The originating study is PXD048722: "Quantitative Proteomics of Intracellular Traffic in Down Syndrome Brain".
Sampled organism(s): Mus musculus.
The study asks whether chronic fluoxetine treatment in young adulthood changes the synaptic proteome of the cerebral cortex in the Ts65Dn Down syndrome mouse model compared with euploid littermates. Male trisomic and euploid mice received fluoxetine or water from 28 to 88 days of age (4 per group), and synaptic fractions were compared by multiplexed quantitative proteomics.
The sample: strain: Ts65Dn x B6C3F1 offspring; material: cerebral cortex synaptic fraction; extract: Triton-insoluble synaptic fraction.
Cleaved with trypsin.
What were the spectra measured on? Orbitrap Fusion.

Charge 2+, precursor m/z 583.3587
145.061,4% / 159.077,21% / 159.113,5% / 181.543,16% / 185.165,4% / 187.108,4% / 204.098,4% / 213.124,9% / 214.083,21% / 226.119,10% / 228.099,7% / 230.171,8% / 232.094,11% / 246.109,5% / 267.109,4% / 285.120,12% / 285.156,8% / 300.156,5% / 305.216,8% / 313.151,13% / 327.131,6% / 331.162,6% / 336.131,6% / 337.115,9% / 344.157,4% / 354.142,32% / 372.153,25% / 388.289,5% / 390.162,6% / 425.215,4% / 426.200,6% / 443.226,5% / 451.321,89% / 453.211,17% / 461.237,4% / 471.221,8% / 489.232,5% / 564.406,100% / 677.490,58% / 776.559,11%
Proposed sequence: SASGSVILK[+304.2071] 0.99
PTMs: a TMTpro tag on K9 | Calculated monoisotopic mass: 1164.7039 Da | Share of listed intensity explained: 70% | Backbone bonds with an ion: 6 of 8 | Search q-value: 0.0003 | From protein: MAGUK p55 subfamily member 2 (Mpp2, Q9WV34) | Location: 206-214
Matched peaks: y1 (451.321); y2 (564.406); y3 (677.490); y4 (776.559); b2 (159.077); b3 (246.109); b5 (390.162); b6 (489.232); b3-H2O (228.099); b4-H2O (285.120); b5-H2O (372.153); b6-H2O (471.221); a6 (461.237); internal-SG (145.061); internal-SV-CO (159.113); internal-SV (187.108); internal-SGS-H2O (214.083); internal-SGS (232.094); internal-SGSV (331.162); intact tag (305.216)